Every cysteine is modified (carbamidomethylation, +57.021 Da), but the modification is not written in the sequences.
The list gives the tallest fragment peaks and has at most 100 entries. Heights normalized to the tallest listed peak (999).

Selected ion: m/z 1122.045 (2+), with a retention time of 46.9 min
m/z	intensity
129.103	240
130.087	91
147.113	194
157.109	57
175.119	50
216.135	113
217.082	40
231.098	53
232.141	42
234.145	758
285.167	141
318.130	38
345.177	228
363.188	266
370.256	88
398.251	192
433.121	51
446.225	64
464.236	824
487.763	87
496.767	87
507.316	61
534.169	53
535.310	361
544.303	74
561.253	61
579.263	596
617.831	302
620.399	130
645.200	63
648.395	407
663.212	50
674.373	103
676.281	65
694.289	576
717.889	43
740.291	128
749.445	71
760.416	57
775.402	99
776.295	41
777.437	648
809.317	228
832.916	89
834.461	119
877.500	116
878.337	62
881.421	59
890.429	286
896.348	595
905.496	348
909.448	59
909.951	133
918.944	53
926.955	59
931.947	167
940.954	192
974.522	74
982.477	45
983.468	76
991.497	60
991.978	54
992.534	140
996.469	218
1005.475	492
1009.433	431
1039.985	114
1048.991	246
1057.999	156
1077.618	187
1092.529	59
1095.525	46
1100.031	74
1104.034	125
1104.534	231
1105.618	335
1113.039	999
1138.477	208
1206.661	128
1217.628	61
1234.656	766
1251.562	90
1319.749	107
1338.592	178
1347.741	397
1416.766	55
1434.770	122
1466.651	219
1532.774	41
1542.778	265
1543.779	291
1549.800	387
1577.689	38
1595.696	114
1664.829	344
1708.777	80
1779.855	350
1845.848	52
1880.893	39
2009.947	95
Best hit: RQLHLEGASLELSDDDTESK
How sure: near certain, 99%
Competing matches: n/a
Explained intensity: 87% | Protein: Myosin-10 (MYH10, P35580) | Residues: 1944-1963
Peak labels:
mz,ion
129.10,y1-H2O
130.09,y1-NH3
147.11,y1
216.14,y2-H2O
217.08,internal DT
231.10,internal TE
234.15,y2
285.17,b2
318.13,internal TES
345.18,y3-H2O
363.19,y3
370.26,a3
398.25,b3
433.12,internal SDDD
446.23,y4-H2O
464.24,y4
507.32,a4
535.31,b4
544.30,b10-H2O^2
561.25,y5-H2O
579.26,y5
617.83,b11^2
620.40,a5
648.40,b5
674.37,b12^2
676.28,y6-H2O
694.29,y6
717.89,b13^2
749.45,a6
760.42,b6-NH3
775.40,b14^2
777.44,b6
809.32,y7
832.92,b15^2
834.46,b7
877.50,a8
878.34,y8-H2O
881.42,b16-H2O^2
890.43,b16^2
896.35,y8
905.50,b8
931.95,b17-H2O^2
940.95,b17^2
974.52,b9-H2O
992.53,b9
996.47,b18-H2O^2
1005.48,b18^2
1009.43,y9
1039.99,b19-H2O^2
1048.99,b19^2
1077.62,a10
1105.62,b10
1113.04,precursor-H2O^2
1138.48,y10
1206.66,a11
1217.63,b11-NH3
1234.66,b11
1251.56,y11
1319.75,a12
1338.59,y12
1347.74,b12
1416.77,b13-H2O
1434.77,b13
1466.65,y14
1532.77,b14-NH3
1549.80,b14
1577.69,y15-H2O
1595.70,y15
1664.83,b15
1708.78,y16
1779.86,b16
1845.85,y17
1880.89,b17
2009.95,b18

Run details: The origin of the sample is Homo sapiens. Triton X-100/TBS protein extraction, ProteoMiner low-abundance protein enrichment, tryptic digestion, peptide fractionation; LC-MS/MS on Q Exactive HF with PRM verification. Conditions of this sample: material: kidney tissue; method: LC-MS/MS, Q Exactive HF. Proteins were subjected to digestion with trypsin. Fragmentation by HCD.